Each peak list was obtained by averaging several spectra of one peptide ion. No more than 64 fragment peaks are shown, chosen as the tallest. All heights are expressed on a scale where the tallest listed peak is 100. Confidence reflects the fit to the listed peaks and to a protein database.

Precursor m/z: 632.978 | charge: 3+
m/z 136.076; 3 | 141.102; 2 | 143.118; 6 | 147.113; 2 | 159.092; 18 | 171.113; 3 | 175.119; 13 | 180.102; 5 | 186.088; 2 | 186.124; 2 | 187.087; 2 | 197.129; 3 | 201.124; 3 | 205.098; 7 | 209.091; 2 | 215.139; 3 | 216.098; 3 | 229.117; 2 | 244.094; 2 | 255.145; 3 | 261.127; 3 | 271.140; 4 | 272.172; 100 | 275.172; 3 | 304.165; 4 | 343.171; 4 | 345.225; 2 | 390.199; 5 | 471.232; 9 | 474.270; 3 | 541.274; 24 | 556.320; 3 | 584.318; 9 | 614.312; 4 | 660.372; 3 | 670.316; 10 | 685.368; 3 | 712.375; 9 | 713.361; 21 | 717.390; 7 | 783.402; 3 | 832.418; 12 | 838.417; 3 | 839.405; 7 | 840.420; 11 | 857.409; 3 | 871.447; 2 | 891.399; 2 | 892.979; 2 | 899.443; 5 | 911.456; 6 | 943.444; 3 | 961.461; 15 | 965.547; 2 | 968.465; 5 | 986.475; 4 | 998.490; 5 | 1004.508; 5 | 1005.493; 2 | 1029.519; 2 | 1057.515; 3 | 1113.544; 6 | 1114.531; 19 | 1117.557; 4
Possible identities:
1) RADQIQ[+0.9840]WSAGIEPGDPR | very high
PTMs: deamidation on Q6
Calculated mass: 1895.9126 Da
Matched intensity: 68%
Backbone bonds with an ion: 12 of 16
Protein match: Isocitrate lyase (aceA, P0A9G6)
Position in protein: 130-146
Annotated peaks: 272.172 (y2); 541.274 (y5); 713.361 (b6); 1114.531 (b10); 159.092 (immonium W); 175.119 (y1); 840.420 (y8); 670.316 (y6); 471.232 (b4); 584.318 (b5); 911.456 (y9); 143.118 (internal GI-CO); 968.465 (b8-H2O); 899.443 (b7); 998.490 (y10); 986.475 (b8); 271.140 (y5++); 343.171 (b3); 614.312 (b11++); 1057.515 (b9); 783.402 (y7); 556.320 (a5); 255.145 (y2-NH3); 171.113 (internal GI); 216.098 (internal SAG); 685.368 (a6); 244.094 (internal DQ); 871.447 (a7); 1029.519 (a9)

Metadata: The sample was obtained from Escherichia coli. Ions fragmented via HCD.